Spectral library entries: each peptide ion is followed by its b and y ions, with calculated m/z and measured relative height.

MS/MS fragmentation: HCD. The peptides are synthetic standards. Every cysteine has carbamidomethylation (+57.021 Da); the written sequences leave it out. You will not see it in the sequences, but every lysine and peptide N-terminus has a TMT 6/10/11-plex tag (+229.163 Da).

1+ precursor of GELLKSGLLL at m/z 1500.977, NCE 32
287.192;3.0% "b1"
416.234;15.0% "b2"
529.318;25.0% "b3"
642.402;32.0% "b4"
859.581;35.0% "y6"
972.665;16.0% "y7"
999.660;100.0% "b5"
1085.750;14.0% "y8"
1086.692;41.0% "b6"
1143.714;43.0% "b7"
1214.792;5.0% "y9"
1256.798;85.0% "b8"
1369.882;72.0% "b9"

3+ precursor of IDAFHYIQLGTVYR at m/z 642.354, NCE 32
175.119;8.0% "y1"
338.182;2.0% "y2"
343.254;2.0% "b1"
407.226;100.0% "b5^2"
437.251;2.0% "y3"
458.281;8.0% "b2"
488.758;56.0% "b6^2"
529.318;14.0% "b3"
538.298;4.0% "y4"
545.300;18.0% "b7^2"
595.320;34.0% "y5"
609.329;23.0% "b8^2"
625.338;5.0% "y10^2"
665.871;4.0% "b9^2"
676.387;66.0% "b4"
694.382;2.0% "b10^2"
708.404;29.0% "y6"
734.391;2.0% "y12^2"
744.906;1.0% "b11^2"
813.446;18.0% "b5"
836.462;51.0% "y7"
949.547;41.0% "y8"
976.509;3.0% "b6"
1089.593;2.0% "b7"
1112.610;23.0% "y9"
1249.669;1.0% "y10"

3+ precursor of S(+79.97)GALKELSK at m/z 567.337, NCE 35
376.276;23.0% "y1"
397.169;44.0% "b1"
454.190;4.0% "b2"
463.308;41.0% "y2"
498.288;26.0% "b5^2"
525.227;16.0% "b3"
531.850;50.0% "y5^2"
562.810;42.0% "b6^2"
576.392;44.0% "y3"
588.392;44.0% "y6^2"
619.352;19.0% "b7^2"
623.910;22.0% "y7^2"
638.311;7.0% "b4"
652.421;100.0% "y8^2"
662.868;3.0% "b8^2"
705.434;25.0% "y4"

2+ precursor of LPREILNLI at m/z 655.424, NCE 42
132.102;10.0% "y1"
245.186;13.0% "y2"
343.254;60.0% "b1"
363.229;39.0% "b4^2"
419.771;19.0% "b5^2"
440.307;3.0% "b2"
476.313;25.0% "b6^2"
533.335;100.0% "b7^2"
589.877;12.0% "b8^2"
596.408;3.0% "b3"
725.451;10.0% "b4"
838.535;7.0% "b5"
870.541;2.0% "y7"
951.619;8.0% "b6"
967.594;33.0% "y8"
1065.662;23.0% "b7"

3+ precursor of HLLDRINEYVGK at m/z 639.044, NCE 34
354.716;6.4% "b4^2"
367.229;42.6% "b1"
376.276;57.5% "y1"
432.766;23.4% "b5^2"
433.297;89.4% "y2"
480.313;21.3% "b2"
532.366;55.3% "y3"
546.330;25.5% "b7^2"
593.397;21.3% "b3"
604.353;100.0% "y8^2"
610.851;66.0% "b8^2"
661.867;17.0% "y9^2"
692.383;29.8% "b9^2"
695.429;55.3% "y4"
708.424;46.8% "b4"
718.409;27.7% "y10^2"
741.917;19.2% "b10^2"
774.951;70.2% "y11^2"
824.472;12.8% "y5"
938.514;17.0% "y6"
1051.599;12.8% "y7"

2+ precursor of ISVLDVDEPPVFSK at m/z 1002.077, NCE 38
343.254;64.0% "b1"
376.276;37.0% "y1"
430.286;77.0% "b2"
463.308;47.0% "y2"
529.355;51.0% "b3"
610.376;46.0% "y3"
642.439;28.0% "b4"
709.445;4.0% "y4"
757.466;85.0% "b5"
806.497;24.0% "y5"
856.534;13.0% "b6"
903.550;100.0% "y6"
971.561;50.0% "b7"
1032.593;17.0% "y7"
1100.604;31.0% "b8"
1147.620;10.0% "y8"
1197.656;3.0% "b9"
1246.688;8.0% "y9"
1361.715;6.0% "y10"
1393.778;2.0% "b11"
1474.799;4.0% "y11"
1660.900;2.0% "y13"